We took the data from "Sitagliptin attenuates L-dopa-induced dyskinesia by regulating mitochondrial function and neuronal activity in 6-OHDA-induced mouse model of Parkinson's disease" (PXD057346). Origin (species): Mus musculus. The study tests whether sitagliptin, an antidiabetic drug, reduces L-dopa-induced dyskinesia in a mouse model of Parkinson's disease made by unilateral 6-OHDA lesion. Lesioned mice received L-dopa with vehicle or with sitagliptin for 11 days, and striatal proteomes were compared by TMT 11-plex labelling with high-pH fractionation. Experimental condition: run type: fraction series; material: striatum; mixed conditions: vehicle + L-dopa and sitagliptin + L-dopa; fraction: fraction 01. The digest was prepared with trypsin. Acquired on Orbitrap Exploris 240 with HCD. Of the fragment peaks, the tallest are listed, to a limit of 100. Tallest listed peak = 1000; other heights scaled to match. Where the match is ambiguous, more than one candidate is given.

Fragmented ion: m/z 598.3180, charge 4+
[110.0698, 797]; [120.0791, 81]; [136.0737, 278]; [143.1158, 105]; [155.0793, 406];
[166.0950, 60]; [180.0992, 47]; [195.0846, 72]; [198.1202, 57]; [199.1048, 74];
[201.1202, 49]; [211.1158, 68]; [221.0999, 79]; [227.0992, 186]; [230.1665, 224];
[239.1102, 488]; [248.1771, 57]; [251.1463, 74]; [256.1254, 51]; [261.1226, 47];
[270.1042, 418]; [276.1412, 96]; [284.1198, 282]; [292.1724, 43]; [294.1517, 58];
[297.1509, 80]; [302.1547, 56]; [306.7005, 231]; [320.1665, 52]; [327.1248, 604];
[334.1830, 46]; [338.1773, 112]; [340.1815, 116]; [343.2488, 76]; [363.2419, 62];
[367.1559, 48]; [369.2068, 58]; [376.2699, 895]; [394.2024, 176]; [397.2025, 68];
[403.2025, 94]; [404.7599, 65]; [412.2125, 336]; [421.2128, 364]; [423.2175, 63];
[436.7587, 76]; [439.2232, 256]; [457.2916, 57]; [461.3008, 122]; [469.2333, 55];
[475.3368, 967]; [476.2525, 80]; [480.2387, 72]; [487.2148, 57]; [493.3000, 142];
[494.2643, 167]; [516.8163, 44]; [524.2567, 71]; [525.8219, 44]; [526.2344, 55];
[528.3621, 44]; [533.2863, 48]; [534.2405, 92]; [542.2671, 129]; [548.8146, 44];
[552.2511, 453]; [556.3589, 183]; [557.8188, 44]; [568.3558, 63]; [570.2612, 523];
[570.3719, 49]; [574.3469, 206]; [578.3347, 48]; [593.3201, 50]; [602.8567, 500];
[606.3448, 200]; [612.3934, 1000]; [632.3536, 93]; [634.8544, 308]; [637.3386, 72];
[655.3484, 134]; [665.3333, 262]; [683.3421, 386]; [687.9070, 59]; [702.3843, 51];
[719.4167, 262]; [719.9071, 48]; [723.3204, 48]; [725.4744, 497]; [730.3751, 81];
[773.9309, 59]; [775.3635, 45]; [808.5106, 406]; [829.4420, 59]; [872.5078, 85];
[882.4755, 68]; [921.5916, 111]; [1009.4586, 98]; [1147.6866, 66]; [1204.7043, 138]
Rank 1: HTVTMIPGDGIGPELM(ox)LHVK(tmt)
Confidence in the match: very strong, 99%
PTMs: oxidation on M16 and a TMT 6/10/11-plex tag on K20 | Molecular formula: C103[13C]4H177N26[15N]O30S2 | Monoisotopic mass: 2389.2701 Da | Share of listed intensity explained: 76% | Bond coverage: 16 of 19 | From protein: Isocitrate dehydrogenase [NAD] subunit gamma 1, mitochondrial (Idh3g, P70404) | Protein's organism: Mus musculus | Neutral mass: 2389.243 Da
Peaks accounted for: immonium H 110.07 | int PG 155.08 | int PE-CO 199.10 | int TV 201.12 | a2 211.12 | b2-H2O 221.10 | int PE 227.10 | intact tag 230.17 | b2 239.11 | int LH 251.15 | int LM(ox) 261.12 | int PGD 270.10 | int GPE 284.12 | y3++ 306.70 | b3-H2O 320.17 | int PGDG 327.12 | b3 338.18 | int PEL 340.18 | y4++ 363.24 | y1 376.27 | int IGPE 397.20 | y5-CH4SO++ 404.76 | b4-H2O 421.21 | y5++ 436.76 | b4 439.22 | y6-CH4SO++ 461.30 | y2 475.34 | int PELM(ox) 487.21 | y6++ 493.30 | y7-CH4SO++ 525.82 | a5 542.27 | y7-H2O++ 548.81 | b5-H2O 552.25 | y7++ 557.82 | b5 570.26 | y8-CH4SO++ 574.35 | y9-CH4SO++ 602.86 | y8++ 606.34 | y3 612.39 | y9++ 634.85 | a6 655.35 | b6-H2O 665.33 | b6 683.34 | y11-CH4SO++ 687.91 | y11++ 719.91 | y4 725.47 | y5-CH4SO 808.51 | y5 872.51 | y6-CH4SO 921.59 | b10 1009.46 | y8-CH4SO 1147.69 | y9-CH4SO 1204.70